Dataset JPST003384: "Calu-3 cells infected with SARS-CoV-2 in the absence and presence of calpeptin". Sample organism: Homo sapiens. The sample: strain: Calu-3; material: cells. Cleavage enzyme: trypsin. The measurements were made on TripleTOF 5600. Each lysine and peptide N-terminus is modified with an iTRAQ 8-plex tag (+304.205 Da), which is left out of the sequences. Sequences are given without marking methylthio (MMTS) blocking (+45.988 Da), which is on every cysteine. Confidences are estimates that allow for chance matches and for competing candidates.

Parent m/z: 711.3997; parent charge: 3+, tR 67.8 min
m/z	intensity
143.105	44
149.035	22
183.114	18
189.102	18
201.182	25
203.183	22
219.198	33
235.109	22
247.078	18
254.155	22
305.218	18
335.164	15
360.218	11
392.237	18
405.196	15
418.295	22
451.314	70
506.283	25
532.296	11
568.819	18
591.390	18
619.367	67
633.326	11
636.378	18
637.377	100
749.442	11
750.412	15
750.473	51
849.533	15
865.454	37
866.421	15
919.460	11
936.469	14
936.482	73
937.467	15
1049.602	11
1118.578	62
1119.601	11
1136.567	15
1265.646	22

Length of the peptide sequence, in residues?
14 amino acid residues.

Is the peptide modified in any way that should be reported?
No modifications to list.

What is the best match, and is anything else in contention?
#1 SNLMDAISFVLGEK: 0.99

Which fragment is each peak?
392.237 is b1+ | 451.314 is y1+ | 506.283 is b2+ | 619.367 is b3+ | 637.377 is y3+ | 750.412 is b4+ | 750.473 is y4+ | 849.533 is y5+ | 865.454 is b5+ | 919.460 is b6-NH3+ | 936.482 is b6+ | 1118.578 is b8-H2O+ | 1136.567 is b8+ | 1265.646 is b9-H2O+

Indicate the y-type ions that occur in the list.
y1, y3, y4 and y5.

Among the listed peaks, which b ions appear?
b1, b2, b3, b4, b5, b6 and b8.

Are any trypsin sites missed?
Zero.

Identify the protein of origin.
Structural maintenance of chromosomes protein 1A (SMC1A, Q14683), residues 39 to 52.